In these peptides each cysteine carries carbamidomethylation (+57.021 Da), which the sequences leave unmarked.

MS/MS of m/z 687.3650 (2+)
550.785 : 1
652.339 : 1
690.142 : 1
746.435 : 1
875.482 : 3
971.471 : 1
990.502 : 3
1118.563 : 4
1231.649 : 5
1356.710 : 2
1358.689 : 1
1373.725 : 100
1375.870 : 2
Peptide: AALQDEK(hib)EQKK (30%); else AALQDEKEQK(hib)K (5%)
Too few site-determining ions to place the modification firmly.
Precursor neutral mass: 1372.715 Da
Peak identities, assuming the first: [(746.44, "y5"), (875.48, "y6"), (990.50, "y7"), (1118.56, "y8"), (1231.65, "y9"), (971.47, "b8"), (550.79, "y8-H2O^2"), (1373.73, "precursor")]

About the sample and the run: This sample is of Mus musculus origin. Sample conditions: material: kidney. The digestion used trypsin. The instrument used was timsTOF Pro. These are deconvoluted peaks, so an ion of higher charge, the precursor included, can appear at its 1+ m/z.